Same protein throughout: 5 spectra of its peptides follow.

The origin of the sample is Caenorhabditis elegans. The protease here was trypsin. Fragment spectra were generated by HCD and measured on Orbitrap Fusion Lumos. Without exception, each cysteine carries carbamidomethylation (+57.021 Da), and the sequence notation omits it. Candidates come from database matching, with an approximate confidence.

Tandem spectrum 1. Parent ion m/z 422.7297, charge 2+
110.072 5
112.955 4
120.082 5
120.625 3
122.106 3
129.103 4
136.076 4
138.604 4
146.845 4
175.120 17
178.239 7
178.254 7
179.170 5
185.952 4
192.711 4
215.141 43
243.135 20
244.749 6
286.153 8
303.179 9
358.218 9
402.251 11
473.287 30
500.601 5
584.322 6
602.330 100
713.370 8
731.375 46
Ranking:
#1 LEEAVQR [very high]
Labelled peaks: y1 = 175.120, a2 = 215.141, b2 = 243.135, y2-NH3 = 286.153, y2 = 303.179, y3 = 402.251, y4 = 473.287, y5-H2O = 584.322, y5 = 602.330, y6-H2O = 713.370, y6 = 731.375

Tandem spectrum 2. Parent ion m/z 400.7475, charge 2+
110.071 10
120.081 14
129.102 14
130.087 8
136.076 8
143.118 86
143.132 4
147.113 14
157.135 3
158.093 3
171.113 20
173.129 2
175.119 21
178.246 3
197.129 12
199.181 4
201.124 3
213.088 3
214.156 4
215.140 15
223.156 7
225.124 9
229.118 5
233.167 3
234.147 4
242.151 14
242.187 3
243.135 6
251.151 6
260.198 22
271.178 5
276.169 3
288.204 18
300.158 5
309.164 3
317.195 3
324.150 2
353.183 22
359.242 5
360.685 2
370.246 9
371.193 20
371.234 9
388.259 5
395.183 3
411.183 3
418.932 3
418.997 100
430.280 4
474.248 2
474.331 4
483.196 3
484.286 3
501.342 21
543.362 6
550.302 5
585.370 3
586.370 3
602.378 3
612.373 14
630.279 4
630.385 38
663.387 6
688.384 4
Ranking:
#1 GLELQIK [very high]
Labelled peaks: y1-H2O = 129.102, y1-NH3 = 130.087, a2 = 143.118, y1 = 147.113, b2 = 171.113, y2-H2O = 242.187, y2 = 260.198, b3 = 300.158, int. ELQ-H2O = 353.183, y3-H2O = 370.246, int. ELQ = 371.193, y3-NH3 = 371.234, y3 = 388.259, y4 = 501.342, y5-H2O = 612.373, y5 = 630.385

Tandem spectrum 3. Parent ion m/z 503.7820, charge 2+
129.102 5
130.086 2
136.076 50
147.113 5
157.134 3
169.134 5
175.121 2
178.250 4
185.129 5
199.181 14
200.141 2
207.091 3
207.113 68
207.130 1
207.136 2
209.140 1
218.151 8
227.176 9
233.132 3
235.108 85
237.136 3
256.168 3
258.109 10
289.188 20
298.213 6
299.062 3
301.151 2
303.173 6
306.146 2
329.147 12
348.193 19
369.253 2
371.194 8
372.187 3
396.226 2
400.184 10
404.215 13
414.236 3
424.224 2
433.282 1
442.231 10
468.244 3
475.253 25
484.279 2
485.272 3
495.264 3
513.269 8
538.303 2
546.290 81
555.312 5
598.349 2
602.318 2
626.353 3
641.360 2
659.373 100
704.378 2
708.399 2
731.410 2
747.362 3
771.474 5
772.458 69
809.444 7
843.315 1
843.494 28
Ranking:
#1 YAILAADAAK [very high]
Labelled peaks: y1-H2O = 129.102, y1-NH3 = 130.086, immonium Y = 136.076, y1 = 147.113, int. AI-CO = 157.134, int. AI = 185.129, int. IL-CO = 199.181, y2-H2O = 200.141, a2 = 207.113, y2 = 218.151, int. IL = 227.176, b2 = 235.108, int. LAA = 256.168, int. AAD = 258.109, y3 = 289.188, int. AIL = 298.213, int. AADA = 329.147, b3 = 348.193, int. AILA = 369.253, int. LAAD = 371.194, y4 = 404.215, y5 = 475.253, y6 = 546.290, y7-H2O = 641.360, y7 = 659.373, y8 = 772.458, y9 = 843.494

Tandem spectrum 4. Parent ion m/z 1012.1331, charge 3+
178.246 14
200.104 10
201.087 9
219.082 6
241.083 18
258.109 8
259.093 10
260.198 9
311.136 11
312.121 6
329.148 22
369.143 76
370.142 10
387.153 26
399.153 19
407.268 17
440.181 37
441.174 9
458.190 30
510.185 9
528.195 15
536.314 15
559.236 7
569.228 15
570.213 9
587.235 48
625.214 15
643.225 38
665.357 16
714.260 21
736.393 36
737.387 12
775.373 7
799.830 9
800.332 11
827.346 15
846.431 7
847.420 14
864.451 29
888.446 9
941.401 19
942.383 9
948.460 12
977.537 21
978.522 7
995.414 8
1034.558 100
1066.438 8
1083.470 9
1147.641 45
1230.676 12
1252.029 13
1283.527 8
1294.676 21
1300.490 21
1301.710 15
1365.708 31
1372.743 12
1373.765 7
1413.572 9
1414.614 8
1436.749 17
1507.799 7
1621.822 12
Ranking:
#1 EEQAEPDGEEDALNAAAM[Oxidation]LGIQAEEFLK [very high]
Labelled peaks: int. QA = 200.104, int. AE = 201.087, int. AM[Oxidation] = 219.082, b2-H2O = 241.083, int. EQ = 258.109, b2 = 259.093, y2 = 260.198, int. EQA-H2O = 311.136, int. EQA = 329.148, b3-H2O = 369.143, b3 = 387.153, int. EPDG = 399.153, y3 = 407.268, b4-H2O = 440.181, b4 = 458.190, int. PDGEE = 528.195, y4 = 536.314, a5 = 559.236, b5-H2O = 569.228, b5-NH3 = 570.213, b5 = 587.235, int. PDGEED = 643.225, y5 = 665.357, y6 = 736.393, y7-H2O = 846.431, y7-NH3 = 847.420, y7 = 864.451, y8 = 977.537, y9 = 1034.558, y10 = 1147.641, y11-CH4SO = 1230.676, y11 = 1294.676, b12 = 1300.490, y12-CH4SO = 1301.710, y12 = 1365.708, b13 = 1413.572, y13 = 1436.749, y14 = 1507.799, y15 = 1621.822

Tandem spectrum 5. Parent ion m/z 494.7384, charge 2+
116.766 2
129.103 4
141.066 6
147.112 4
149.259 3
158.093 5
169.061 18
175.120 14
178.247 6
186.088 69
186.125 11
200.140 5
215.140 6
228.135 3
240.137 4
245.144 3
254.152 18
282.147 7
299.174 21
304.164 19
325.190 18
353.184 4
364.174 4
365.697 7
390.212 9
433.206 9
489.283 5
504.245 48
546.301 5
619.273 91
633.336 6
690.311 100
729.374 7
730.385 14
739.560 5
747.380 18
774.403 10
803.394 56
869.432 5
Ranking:
#1 ANLADAEER [very high]
Labelled peaks: a2 = 158.093, b2-NH3 = 169.061, y1 = 175.120, b2 = 186.088, int. NL-CO = 200.140, int. NL = 228.135, b3-NH3 = 282.147, b3 = 299.174, y2 = 304.164, b4-NH3 = 353.184, y3 = 433.206, y4 = 504.245, y5 = 619.273, y6 = 690.311, y7 = 803.394

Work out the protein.
Myosin-3 (myo-3, P12844).